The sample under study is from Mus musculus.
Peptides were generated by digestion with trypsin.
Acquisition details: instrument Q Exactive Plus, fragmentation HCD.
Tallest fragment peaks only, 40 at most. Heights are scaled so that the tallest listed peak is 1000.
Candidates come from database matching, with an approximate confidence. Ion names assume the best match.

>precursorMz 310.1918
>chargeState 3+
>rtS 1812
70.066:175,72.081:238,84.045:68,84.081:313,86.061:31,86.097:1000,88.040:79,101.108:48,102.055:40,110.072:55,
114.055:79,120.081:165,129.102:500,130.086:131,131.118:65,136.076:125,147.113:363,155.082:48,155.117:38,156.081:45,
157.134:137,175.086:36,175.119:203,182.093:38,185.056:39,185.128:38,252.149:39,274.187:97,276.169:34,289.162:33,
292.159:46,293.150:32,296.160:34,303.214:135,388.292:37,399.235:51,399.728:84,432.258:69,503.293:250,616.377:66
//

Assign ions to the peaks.
y1 175.119, y2 303.214, y3 432.258, y4 503.293, y4^2+ 252.149, y5 616.377, y7-H2O^2+ 399.235, y7-NH3^2+ 399.728, b3-NH3 296.160, imm. E-H2O 84.045, imm. K-NH3 84.081, imm. L/I 86.097, imm. K 101.108, imm. E 102.055

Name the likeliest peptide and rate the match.
LQAIAEKR
Certainty: high
Not ruled out: none

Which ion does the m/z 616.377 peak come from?
Ion: y5. m/z: 616.377. Corresponds to the last 5 residues (IAEKR), charge 1+.